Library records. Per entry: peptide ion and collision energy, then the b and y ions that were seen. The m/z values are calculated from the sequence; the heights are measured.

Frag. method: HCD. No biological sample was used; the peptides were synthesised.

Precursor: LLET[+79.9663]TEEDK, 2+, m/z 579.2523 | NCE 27
-----
- '147.113','7' "y1+"
- '227.175','89' "b2+"
- '262.140','19' "y2+"
- '356.218','12' "b3+"
- '391.182','8' "y3+"
- '466.168','9' "y7++"
- '520.225','14' "y4+"
- '522.710','44' "y8++"
- '537.232','1' "b4+"
- '621.273','23' "y5+"
- '767.322','2' "b6+"
- '802.287','18' "y6+"
- '896.365','2' "b7+"
- '931.329','100' "y7+"
- '1011.392','2' "b8+"
- '1044.413','36' "y8+"
-----

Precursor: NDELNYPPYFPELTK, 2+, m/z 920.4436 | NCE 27
-----
- '230.077','13' "b2+"
- '248.160','2' "y2+"
- '359.120','23' "b3+"
- '361.245','1' "y3+"
- '472.204','10' "b4+"
- '546.292','5' "y9++"
- '586.247','9' "b5+"
- '587.340','17' "y5+"
- '734.408','6' "y6+"
- '749.310','22' "b6+"
- '897.472','2' "y7+"
- '994.524','9' "y8+"
- '1091.577','100' "y9+"
- '1253.547','1' "b10+"
- '1254.641','11' "y10+"
- '1368.683','9' "y11+"
- '1481.767','3' "y12+"
-----

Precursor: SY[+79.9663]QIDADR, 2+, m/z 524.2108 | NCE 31
-----
- '175.119','31' "y1+"
- '290.146','10' "y2+"
- '331.069','87' "b2+"
- '361.183','50' "y3+"
- '459.128','57' "b3+"
- '476.210','100' "y4+"
- '572.212','4' "b4+"
- '589.294','84' "y5+"
- '687.239','2' "b5+"
- '717.353','92' "y6+"
- '960.382','11' "y7+"
-----

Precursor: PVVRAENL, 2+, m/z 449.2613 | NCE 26
-----
- '132.102','15' "y1+"
- '197.128','28' "b2+"
- '246.145','6' "y2+"
- '296.197','2' "b3+"
- '326.692','9' "b6++"
- '383.714','32' "b7++"
- '452.298','5' "b4+"
- '523.335','2' "b5+"
- '602.326','9' "y5+"
- '652.378','22' "b6+"
- '701.394','100' "y6+"
- '766.421','39' "b7+"
- '800.462','52' "y7+"
-----

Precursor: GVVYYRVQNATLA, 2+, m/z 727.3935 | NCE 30
-----
- '157.097','42' "b2+"
- '203.139','72' "y2+"
- '256.166','100' "b3+"
- '304.187','19' "y3+"
- '419.229','10' "b4+"
- '540.285','13' "b9++"
- '575.804','26' "b10++"
- '617.325','25' "y6+"
- '626.328','9' "b11++"
- '738.393','23' "b6+"
- '837.462','25' "b7+"
- '872.495','18' "y8+"
- '965.520','54' "b8+"
- '1035.558','33' "y9+"
- '1079.563','22' "b9+"
- '1150.600','46' "b10+"
- '1198.621','41' "y10+"
- '1251.648','97' "b11+"
-----

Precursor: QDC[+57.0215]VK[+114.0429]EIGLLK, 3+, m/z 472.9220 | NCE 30
-----
- '147.113','43' "y1+"
- '244.093','10' "b2+"
- '260.197','38' "y2+"
- '272.197','3' "y5++"
- '373.281','8' "y3+"
- '404.123','14' "b3+"
- '430.302','100' "y4+"
- '457.787','20' "y7++"
- '503.192','16' "b4+"
- '507.321','4' "y8++"
- '543.386','50' "y5+"
- '672.429','67' "y6+"
- '874.372','3' "b6+"
- '914.567','11' "y7+"
-----

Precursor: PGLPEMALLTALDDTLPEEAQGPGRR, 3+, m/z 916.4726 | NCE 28
-----
- '155.081','54' "b2+"
- '175.119','4' "y1+"
- '268.166','40' "b3+"
- '365.218','4' "b4+"
- '371.209','2' "y7++"
- '435.731','1' "y8++"
- '494.261','5' "b5+"
- '548.778','5' "y10++"
- '605.320','1' "y11++"
- '625.301','5' "b6+"
- '655.844','14' "y12++"
- '696.339','8' "b7+"
- '713.358','19' "y13++"
- '741.411','2' "y7+"
- '770.871','5' "y14++"
- '809.423','6' "b8+"
- '827.413','29' "y15++"
- '862.932','12' "y16++"
- '870.454','1' "y8+"
- '913.456','36' "y17++"
- '922.507','5' "b9+"
- '969.998','32' "y18++"
- '1026.540','26' "y19++"
- '1062.058','29' "y20++"
- '1096.549','1' "y10+"
- '1127.578','20' "y21++"
- '1192.100','14' "y22++"
- '1209.633','1' "y11+"
- '1240.626','100' "y23++"
- '1297.168','2' "y24++"
- '1310.681','2' "y12+"
- '1325.679','11' "y25++"
- '1425.708','4' "y13+"
- '1437.729','1' "b14+"
-----

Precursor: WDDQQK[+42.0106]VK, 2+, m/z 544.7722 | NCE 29
-----
- '147.113','30' "y1+"
- '246.181','18' "y2+"
- '302.114','15' "b2+"
- '416.287','26' "y3+"
- '417.140','10' "b3+"
- '544.345','24' "y4+"
- '545.199','2' "b4+"
- '672.404','22' "y5+"
- '673.258','6' "b5+"
- '787.431','79' "y6+"
- '843.363','2' "b6+"
- '902.458','100' "y7+"
- '942.432','2' "b7+"
-----

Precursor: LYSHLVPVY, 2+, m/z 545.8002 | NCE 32
-----
- '182.081','77' "y1+"
- '277.155','1' "b2+"
- '281.150','9' "y2+"
- '307.668','2' "b5++"
- '357.203','6' "b6++"
- '378.202','23' "y3+"
- '405.729','15' "b7++"
- '477.271','1' "y4+"
- '501.246','20' "b4+"
- '614.330','52' "b5+"
- '713.398','100' "b6+"
- '810.451','13' "b7+"
- '909.519','13' "b8+"
-----

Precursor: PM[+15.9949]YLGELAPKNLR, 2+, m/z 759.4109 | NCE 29
-----
- '175.119','13' "y1+"
- '245.095','83' "b2+"
- '288.203','4' "y2+"
- '402.246','6' "y3+"
- '408.159','58' "b3+"
- '499.293','4' "y9++"
- '521.243','25' "b4+"
- '555.835','6' "y10++"
- '578.264','6' "b5+"
- '627.394','69' "y5+"
- '637.367','17' "y11++"
- '698.431','48' "y6+"
- '707.307','13' "b6+"
- '710.884','19' "y12++"
- '811.515','37' "y7+"
- '820.391','8' "b7+"
- '891.428','12' "b8+"
- '940.557','17' "y8+"
- '997.579','100' "y9+"
- '1110.663','35' "y10+"
- '1273.726','54' "y11+"
-----

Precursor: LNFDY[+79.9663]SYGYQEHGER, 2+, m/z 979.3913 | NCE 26
-----
- '175.119','14' "y1+"
- '228.134','29' "b2+"
- '304.162','2' "y2+"
- '361.183','29' "y3+"
- '375.203','4' "b3+"
- '490.230','11' "b4+"
- '498.242','29' "y4+"
- '627.284','24' "y5+"
- '733.259','16' "b5+"
- '734.780','29' "y11++"
- '755.343','30' "y6+"
- '792.294','21' "y12++"
- '820.291','5' "b6+"
- '865.828','100' "y13++"
- '918.406','18' "y7+"
- '922.849','44' "y14++"
- '975.428','80' "y8+"
- '983.355','7' "b7+"
- '1040.376','5' "b8+"
- '1138.491','35' "y9+"
- '1203.439','6' "b9+"
- '1225.523','45' "y10+"
- '1460.541','2' "b11+"
- '1468.553','14' "y11+"
- '1583.580','14' "y12+"
- '1597.599','8' "b12+"
- '1730.648','2' "y13+"
- '1783.664','3' "b14+"
-----

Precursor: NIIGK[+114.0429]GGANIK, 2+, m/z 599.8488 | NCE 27
-----
- '147.113','7' "y1+"
- '228.134','68' "b2+"
- '260.197','3' "y2+"
- '341.218','23' "b3+"
- '374.240','2' "y3+"
- '398.240','3' "b4+"
- '401.233','2' "y7++"
- '429.743','6' "y8++"
- '445.277','2' "y4+"
- '486.285','75' "y9++"
- '502.298','4' "y5+"
- '542.827','19' "y10++"
- '559.320','28' "y6+"
- '640.378','8' "b5+"
- '754.421','2' "b7+"
- '801.458','12' "y7+"
- '825.458','2' "b8+"
- '858.479','100' "y8+"
- '939.501','3' "b9+"
- '971.563','96' "y9+"
- '1052.585','6' "b10+"
-----